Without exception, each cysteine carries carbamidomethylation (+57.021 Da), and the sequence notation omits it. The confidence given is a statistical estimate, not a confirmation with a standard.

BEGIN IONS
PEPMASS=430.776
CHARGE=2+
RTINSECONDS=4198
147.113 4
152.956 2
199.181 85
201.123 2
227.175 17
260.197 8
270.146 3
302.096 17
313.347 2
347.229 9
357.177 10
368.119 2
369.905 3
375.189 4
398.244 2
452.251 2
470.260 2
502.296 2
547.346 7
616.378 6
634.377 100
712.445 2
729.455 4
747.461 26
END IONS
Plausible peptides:
1. LLSSLSLK | 99%
Theoretical neutral mass: 859.5379 Da; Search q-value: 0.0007; Order not fixed by the main ion series: S4-L5
Annotated peaks: [(634.38, "y6"), (199.18, "a2"), (747.46, "y7"), (227.18, "b2"), (347.23, "y3"), (260.20, "y2"), (547.35, "y5"), (729.46, "y7-H2O"), (147.11, "y1"), (375.19, "internal-SSLS"), (201.12, "internal-LS")]

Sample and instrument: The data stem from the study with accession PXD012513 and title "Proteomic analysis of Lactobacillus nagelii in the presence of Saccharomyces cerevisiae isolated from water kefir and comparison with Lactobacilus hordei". Proteins were proteolysed with trypsin. Tandem mass spectra were obtained on Q Exactive HF by means of HCD fragmentation.